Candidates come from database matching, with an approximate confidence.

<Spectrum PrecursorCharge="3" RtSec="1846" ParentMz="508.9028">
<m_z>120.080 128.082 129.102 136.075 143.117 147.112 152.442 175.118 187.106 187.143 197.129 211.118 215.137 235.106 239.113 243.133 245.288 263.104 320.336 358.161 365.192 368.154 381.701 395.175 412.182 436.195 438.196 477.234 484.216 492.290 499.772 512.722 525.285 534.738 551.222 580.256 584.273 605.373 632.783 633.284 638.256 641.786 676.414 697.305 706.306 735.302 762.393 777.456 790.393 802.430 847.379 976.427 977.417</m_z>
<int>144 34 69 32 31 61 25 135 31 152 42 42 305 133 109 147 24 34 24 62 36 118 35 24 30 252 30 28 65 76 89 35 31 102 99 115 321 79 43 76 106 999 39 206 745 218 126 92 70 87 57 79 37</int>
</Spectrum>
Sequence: no peptide assigned

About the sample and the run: The sample analysed here came from Caenorhabditis elegans. Experimental condition: material: embryos; treatment: heat stress (26 °C); extract: GFP-Trap immunoprecipitation. Digestion of the proteins employed trypsin. Mass spectrometer: Orbitrap Exploris 480. Fragmentation method: HCD.